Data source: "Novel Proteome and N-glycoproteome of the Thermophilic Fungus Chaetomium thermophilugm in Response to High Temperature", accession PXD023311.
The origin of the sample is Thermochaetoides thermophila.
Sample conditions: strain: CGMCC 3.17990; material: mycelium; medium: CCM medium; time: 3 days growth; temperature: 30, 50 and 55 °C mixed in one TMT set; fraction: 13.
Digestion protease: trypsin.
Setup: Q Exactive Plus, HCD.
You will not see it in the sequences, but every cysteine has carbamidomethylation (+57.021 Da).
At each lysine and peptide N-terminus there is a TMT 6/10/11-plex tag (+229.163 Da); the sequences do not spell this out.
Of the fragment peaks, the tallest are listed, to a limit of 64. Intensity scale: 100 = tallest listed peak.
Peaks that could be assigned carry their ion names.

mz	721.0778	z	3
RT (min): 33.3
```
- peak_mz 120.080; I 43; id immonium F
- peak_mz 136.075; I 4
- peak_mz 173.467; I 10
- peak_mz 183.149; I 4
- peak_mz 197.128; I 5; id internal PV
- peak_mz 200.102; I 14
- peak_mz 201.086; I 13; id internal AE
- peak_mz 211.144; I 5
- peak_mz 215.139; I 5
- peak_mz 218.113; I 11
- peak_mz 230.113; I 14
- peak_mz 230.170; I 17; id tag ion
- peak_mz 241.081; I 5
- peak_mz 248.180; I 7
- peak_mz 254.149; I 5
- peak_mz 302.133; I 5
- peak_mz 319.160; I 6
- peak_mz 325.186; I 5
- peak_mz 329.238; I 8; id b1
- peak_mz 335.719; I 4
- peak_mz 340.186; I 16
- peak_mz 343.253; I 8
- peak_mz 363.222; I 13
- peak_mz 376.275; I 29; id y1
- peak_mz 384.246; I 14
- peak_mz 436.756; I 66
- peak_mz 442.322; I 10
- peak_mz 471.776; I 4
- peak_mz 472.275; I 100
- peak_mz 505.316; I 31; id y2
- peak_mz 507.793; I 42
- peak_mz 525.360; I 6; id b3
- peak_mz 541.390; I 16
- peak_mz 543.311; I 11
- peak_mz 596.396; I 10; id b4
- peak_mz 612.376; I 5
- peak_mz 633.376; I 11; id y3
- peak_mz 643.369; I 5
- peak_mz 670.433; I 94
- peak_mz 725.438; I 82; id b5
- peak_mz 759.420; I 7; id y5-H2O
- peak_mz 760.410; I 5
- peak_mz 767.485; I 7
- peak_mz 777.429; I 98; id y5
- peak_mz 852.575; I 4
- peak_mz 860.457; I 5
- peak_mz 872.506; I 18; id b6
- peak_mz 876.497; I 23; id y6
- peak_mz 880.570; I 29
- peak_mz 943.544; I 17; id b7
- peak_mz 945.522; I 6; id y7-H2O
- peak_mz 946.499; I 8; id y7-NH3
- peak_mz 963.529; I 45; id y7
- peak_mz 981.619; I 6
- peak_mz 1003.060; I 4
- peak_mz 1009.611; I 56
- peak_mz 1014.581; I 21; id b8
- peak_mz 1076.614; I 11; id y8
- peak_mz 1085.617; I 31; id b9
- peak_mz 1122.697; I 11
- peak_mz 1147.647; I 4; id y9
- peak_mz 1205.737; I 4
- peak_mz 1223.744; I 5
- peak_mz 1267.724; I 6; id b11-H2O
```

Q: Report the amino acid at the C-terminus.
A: Lysine, written K.

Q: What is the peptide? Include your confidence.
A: VPVAEFAAAISVGSQEK, firm, 99%

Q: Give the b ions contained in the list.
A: b1, b3, b4, b5, b6, b7, b8 and b9.

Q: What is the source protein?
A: Protein CSN12 homolog (CTHT_0056910, G0SCE3, Chaetomium thermophilum), residues 380 to 396.